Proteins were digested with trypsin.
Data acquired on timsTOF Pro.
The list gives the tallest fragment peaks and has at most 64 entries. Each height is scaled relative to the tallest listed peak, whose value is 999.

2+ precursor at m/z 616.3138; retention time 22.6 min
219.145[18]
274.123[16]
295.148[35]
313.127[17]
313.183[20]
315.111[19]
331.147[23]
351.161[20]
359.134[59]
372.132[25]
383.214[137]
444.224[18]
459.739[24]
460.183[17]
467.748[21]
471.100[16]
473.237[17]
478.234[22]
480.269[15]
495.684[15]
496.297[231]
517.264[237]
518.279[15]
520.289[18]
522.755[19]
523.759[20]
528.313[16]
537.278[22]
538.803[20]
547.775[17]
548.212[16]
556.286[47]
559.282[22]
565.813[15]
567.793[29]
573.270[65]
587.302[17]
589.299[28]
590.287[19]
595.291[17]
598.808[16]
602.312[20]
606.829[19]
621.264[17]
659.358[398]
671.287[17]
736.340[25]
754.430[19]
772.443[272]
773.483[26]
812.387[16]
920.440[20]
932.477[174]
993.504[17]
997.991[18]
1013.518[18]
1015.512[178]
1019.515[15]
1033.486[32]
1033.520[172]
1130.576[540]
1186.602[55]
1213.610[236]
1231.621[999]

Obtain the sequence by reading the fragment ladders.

The precursor appears at m/z 616.3138 with charge 2+; its neutral mass is 1230.613 Da.

Reading the y ions from the C-terminus, with water plus a proton (19.018) as the start:
y? 383.214: +364.196 = a stretch of undetermined residues
y? 496.297: +113.083 = L/I
y? 659.358: +163.061 = Y
y? 772.443: +113.085 = L/I
y? 932.477: +160.034 = C(+57.02)
y? 1033.520: +101.043 = T
y? 1130.576: +97.056 = P
Going from the last y ion to the whole peptide (MH+): 101.04 = T

b-ion ladder, read starting at the N-terminus, from a single proton (1.007):
b? 460.183: +459.176 = a stretch of undetermined residues
b? 573.270: +113.087 = L/I
b? 736.340: +163.070 = Y

Result: TPTC(+57.02)LYL{364.196}, incomplete where a mass is shown. Any L could be I.

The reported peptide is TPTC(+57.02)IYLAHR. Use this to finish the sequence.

Gap 364.196 -> AHR (364.197)
The peptide's calculated mass is 1230.618 Da.

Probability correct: 0.99
Assigned peaks: [(383.21, "y3"), (496.30, "y4"), (659.36, "y5"), (772.44, "y6"), (932.48, "y7"), (1033.52, "y8"), (517.26, "y8++"), (1130.58, "y9"), (460.18, "b4"), (573.27, "b5"), (736.34, "b6"), (920.44, "b8"), (295.15, "y2-NH3"), (1015.51, "y8-H2O"), (1231.62, "p"), (274.12, "internal-C(+57.02)I"), (359.13, "internal-PTC(+57.02)")]